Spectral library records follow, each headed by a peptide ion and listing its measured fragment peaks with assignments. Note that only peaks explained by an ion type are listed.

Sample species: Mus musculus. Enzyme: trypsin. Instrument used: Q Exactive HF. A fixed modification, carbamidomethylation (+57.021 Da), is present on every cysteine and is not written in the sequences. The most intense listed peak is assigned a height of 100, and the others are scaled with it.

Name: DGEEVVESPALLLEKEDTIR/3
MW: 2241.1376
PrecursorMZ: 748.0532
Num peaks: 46
102.055 30 imm. E
145.061 6 a2
169.097 7 int(PA)
171.149 7 int(VV-CO)
173.056 33 b2
175.119 14 y1
187.072 13 int(GE)
199.144 5 int(VV)
201.123 16 int(EV-CO)
229.118 22 int(EV)
241.082 11 int(EE-H2O)
256.129 4 int(SPA)
259.093 17 int(EE)
274.104 5 a3
282.181 7 int(PAL)
284.088 11 b3-H2O
302.098 56 b3
310.177 4 int(EVV-H2O)
316.114 12 int(GEE)
316.150 4 int(VES)
328.185 6 int(EVV)
389.250 15 y3
413.131 13 b4-H2O
431.141 53 b4
502.215 6 a5
504.276 5 y4
512.198 6 b5-H2O
530.209 14 b5
558.814 11 y9(2+)
615.359 4 y10(2+)
633.319 10 y5
699.403 100 y12(2+)
733.912 5 y13-H2O(2+)
742.919 79 y13(2+)
761.414 19 y6
798.435 19 y14-H2O(2+)
807.439 69 y14(2+)
856.974 93 y15(2+)
890.458 27 y7
906.509 30 y16(2+)
971.034 6 y17(2+)
1003.539 42 y8
1116.624 39 y9
1229.718 5 y10
1397.795 24 y12
1484.840 11 y13
Match probability: 0.99

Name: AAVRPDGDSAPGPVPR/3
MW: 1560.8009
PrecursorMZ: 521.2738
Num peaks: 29
115.087 6 a2
127.086 7 int(PG-CO)
143.081 10 b2
155.081 24 int(PG)
169.097 5 int(AP)
169.133 6 int(PV-CO)
175.119 7 y1
197.128 2 int(PV)
234.649 15 y4(2+)
255.145 8 y2-NH3
272.171 17 y2
311.687 70 y6(2+)
351.202 2 int(PGPV)
398.249 3 b4
426.203 9 b9-H2O(2+)
435.207 3 b9(2+)
468.293 40 y4
515.272 2 precursor-H2O(3+)
525.314 51 y5
605.337 3 y6-NH3
610.332 10 b6
622.367 100 y6
782.377 22 b8
841.413 3 a9
851.401 24 b9-H2O
869.410 27 b9
912.453 27 a10
922.433 3 b10-H2O
940.449 30 b10
Match probability: 0.99

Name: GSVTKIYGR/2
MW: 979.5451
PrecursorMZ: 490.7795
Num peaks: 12
136.076 57 imm. Y
175.119 54 y1
226.118 48 b3-H2O
244.129 10 b3
345.176 10 b4
369.218 17 y6(2+)
395.204 42 y3
418.753 11 y7(2+)
481.776 10 precursor-H2O(2+)
508.288 86 y4
636.382 54 y5
737.429 100 y6
Match probability: 0.99